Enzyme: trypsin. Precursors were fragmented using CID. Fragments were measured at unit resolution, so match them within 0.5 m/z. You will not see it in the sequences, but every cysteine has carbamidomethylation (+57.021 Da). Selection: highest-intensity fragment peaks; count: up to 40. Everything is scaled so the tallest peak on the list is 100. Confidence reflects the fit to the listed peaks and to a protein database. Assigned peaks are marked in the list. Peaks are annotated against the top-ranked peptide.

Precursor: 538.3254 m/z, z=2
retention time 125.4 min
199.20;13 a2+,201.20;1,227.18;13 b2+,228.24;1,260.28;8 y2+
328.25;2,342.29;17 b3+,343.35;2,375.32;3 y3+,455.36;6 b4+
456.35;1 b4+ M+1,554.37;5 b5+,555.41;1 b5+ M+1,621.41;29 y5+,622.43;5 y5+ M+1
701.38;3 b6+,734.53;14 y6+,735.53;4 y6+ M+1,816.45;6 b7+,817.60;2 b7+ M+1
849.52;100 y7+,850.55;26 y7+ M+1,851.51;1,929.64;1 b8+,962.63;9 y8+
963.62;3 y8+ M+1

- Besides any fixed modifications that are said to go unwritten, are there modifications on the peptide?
  No, there is none to report.

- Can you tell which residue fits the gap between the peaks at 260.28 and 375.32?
  The spacing of 115.04 matches aspartate (D), whose residue mass is 115.03.

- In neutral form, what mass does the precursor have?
  From (m/z − 1.00728) × 2 we get 1074.636 Da.

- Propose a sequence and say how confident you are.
  ILDIVFDIK [99%]

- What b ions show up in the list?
  b2, b3, b4, b5, b6, b7 and b8.

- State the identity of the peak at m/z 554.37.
  That's b5+ at m/z 554.37, in other words the first 5 residues (ILDIV), charge 1+.

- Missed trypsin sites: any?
  Missed sites: 0.

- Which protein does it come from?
  Uncharacterized protein (B9G79_00780, A0A1Z3N413, Bdellovibrio bacteriovorus), residues 104 to 112 (shared; other genes: 2).